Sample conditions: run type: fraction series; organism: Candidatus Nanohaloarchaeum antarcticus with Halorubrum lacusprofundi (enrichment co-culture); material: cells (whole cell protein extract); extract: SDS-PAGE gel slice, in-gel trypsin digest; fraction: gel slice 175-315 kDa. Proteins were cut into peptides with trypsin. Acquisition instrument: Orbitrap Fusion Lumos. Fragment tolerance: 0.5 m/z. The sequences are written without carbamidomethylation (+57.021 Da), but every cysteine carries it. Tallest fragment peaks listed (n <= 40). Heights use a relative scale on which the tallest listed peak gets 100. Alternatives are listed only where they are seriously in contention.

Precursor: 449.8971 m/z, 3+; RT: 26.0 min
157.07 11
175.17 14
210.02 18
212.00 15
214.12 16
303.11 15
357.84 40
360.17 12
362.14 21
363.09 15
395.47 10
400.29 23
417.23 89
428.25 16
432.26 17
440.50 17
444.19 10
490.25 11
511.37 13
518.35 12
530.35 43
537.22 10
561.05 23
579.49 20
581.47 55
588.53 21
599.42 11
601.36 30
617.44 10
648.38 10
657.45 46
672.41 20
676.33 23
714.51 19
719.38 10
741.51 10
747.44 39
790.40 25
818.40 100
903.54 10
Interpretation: GEGRFEAAINGAR
Reliability: 0.99
Elemental formula: C56H90N20O19
Monoisotopic mass: 1346.6691 Da
Mass error: +0.3 ppm
Intensity explained: 50%
Bonds covered: 8 of 12
Observed mass: 1346.669 Da
Residues the ladder does not order: G1-E2, G3-R4, F5-E6, G11-A12
Ion assignments: 818.40 -> b8 | 417.23 -> y4 | 581.47 -> y11 2+ | 530.35 -> y5 | 747.44 -> b7 | 601.36 -> y6 | 676.33 -> b6 | 400.29 -> b4 | 672.41 -> y7 | 303.11 -> y3 | 175.17 -> y1 | 444.19 -> precursor-H2O 3+